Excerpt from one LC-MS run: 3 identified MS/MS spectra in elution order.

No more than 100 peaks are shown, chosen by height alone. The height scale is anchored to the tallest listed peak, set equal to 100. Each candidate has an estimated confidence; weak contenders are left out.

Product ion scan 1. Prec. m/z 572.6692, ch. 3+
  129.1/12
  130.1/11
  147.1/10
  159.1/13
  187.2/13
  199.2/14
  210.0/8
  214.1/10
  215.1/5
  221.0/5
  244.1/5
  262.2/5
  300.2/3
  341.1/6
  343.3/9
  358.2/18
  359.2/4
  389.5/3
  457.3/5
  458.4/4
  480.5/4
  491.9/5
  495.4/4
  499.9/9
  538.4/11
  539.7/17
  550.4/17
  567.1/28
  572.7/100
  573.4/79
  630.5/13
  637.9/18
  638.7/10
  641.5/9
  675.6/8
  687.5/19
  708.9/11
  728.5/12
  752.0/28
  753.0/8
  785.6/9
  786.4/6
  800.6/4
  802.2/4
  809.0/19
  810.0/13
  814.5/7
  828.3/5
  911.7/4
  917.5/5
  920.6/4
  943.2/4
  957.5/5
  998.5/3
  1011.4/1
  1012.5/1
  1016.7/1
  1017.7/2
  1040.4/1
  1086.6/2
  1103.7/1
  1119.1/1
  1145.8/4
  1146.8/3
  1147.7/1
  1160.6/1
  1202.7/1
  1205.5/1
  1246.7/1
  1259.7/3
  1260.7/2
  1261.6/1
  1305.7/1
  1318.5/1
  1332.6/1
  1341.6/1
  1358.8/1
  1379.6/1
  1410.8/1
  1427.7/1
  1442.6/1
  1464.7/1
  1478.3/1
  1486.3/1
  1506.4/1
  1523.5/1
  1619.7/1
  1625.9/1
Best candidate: VNEVLNRLHLAVPNK
Reliability: high, 99%
Chemical formula: C76H130N24O21
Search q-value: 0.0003
Protein's organism: Mus musculus
Peak labels:
  147.1 y1
  358.2 y3
  457.3 y4
  641.5 y6
  389.5 y7^2+
  637.9 y11^2+
  687.5 y12^2+
  752.0 y13^2+
  809.0 y14^2+
  539.7 y14^3+
  214.1 b2
  343.3 b3
  538.4 b9^2+
  1259.7 b11
  630.5 b11^2+
  1358.8 b12
  728.5 b13^2+
  785.6 b14^2+
  129.1 y1-18
  244.1 y2-17
  341.1 y3-17
  359.2 y3 M+1
  1260.7 b11 M+1

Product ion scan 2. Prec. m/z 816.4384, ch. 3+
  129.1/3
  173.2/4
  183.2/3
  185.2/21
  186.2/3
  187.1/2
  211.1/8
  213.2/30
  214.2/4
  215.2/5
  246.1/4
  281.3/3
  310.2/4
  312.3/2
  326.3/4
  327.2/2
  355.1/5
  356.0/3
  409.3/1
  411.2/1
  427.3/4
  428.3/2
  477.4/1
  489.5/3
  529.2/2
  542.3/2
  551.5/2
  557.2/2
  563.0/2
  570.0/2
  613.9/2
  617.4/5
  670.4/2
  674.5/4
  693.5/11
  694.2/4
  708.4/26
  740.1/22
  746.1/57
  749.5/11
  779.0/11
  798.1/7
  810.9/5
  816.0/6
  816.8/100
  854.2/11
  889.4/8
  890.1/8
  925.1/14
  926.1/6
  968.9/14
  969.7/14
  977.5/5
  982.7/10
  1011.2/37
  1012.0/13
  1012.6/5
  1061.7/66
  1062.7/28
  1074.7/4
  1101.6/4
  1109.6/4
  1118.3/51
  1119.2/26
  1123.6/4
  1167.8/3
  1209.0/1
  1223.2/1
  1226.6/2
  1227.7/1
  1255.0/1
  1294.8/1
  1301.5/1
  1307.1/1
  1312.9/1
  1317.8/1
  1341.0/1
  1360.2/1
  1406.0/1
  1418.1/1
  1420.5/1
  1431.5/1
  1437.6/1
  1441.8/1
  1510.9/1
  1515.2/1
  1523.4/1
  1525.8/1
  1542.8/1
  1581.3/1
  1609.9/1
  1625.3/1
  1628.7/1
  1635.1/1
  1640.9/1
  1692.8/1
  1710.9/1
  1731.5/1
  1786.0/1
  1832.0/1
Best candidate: IVITGDAALDHDQALAQAIREAR
Reliability: high, 99%
Chemical formula: C104H175N33O35
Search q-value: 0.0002
Protein's organism: Mus musculus
Peak labels:
  246.1 y2
  1226.6 y11
  613.9 y11^2+
  740.1 y13^2+
  854.2 y15^2+
  889.4 y16^2+
  925.1 y17^2+
  982.7 y18^2+
  1011.2 y19^2+
  674.5 y19^3+
  1061.7 y20^2+
  708.4 y20^3+
  1118.3 y21^2+
  746.1 y21^3+
  1167.8 y22^2+
  779.0 y22^3+
  213.2 b2
  326.3 b3
  427.3 b4
  670.4 b7
  1101.6 b21^2+
  409.3 b4-18
  185.2 a2
  1227.7 y11 M+1

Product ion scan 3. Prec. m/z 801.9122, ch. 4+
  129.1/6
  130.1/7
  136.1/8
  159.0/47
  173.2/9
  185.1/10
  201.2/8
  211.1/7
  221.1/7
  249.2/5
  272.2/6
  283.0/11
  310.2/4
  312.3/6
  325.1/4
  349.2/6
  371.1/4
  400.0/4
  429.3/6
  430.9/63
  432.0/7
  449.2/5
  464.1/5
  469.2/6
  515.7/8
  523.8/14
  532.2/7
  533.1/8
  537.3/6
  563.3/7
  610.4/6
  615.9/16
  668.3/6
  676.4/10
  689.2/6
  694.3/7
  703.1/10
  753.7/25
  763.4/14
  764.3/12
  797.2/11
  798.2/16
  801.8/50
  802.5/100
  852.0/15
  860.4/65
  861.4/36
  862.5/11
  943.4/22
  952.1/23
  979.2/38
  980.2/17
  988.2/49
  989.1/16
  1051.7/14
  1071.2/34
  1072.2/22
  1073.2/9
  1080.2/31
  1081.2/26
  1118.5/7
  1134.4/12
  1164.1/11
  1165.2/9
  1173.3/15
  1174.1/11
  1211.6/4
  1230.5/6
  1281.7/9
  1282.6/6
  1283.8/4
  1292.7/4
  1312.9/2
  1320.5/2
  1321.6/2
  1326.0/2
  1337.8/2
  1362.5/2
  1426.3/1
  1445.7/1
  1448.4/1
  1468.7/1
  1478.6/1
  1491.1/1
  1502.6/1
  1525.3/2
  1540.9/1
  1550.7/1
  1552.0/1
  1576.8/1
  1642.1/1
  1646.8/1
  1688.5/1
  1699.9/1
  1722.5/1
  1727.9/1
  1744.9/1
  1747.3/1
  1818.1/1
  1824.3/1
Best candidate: SARAFPYGNVAFPHLTSSAPSWPSLVDTTK
Reliability: high, 99%
Chemical formula: C147H218N38O43
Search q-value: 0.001
Protein's organism: Mus musculus
Peak labels:
  349.2 y3
  464.1 y4
  563.3 y5
  676.4 y6
  763.4 y7
  860.4 y8
  430.9 y8^2+
  523.8 y9^2+
  1230.5 y11
  615.9 y11^2+
  1576.8 y15
  533.1 b5
  532.2 b10^2+
  1134.4 b11
  1281.7 b12
  952.1 b18^2+
  988.2 b19^2+
  1080.2 b21^2+
  1173.3 b22^2+
  1321.6 b25^2+
  129.1 y1-18
  130.1 y1-17
  943.4 b18-18^2+
  979.2 b19-18^2+
  1164.1 b22-18^2+
  1071.2 b21-18^2+ or y20^2+
  136.1 imm Y
  861.4 y8 M+1
  1282.6 b12 M+1

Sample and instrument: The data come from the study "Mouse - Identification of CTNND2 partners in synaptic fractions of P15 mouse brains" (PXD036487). Material from Mus musculus was analysed. Sample conditions: strain: Swiss; material: brain synaptic membrane fraction; time: postnatal day 15. Digest: trypsin. Instrument and fragmentation method: Orbitrap Fusion, HCD. MS2 resolution: low (0.5 m/z tolerance).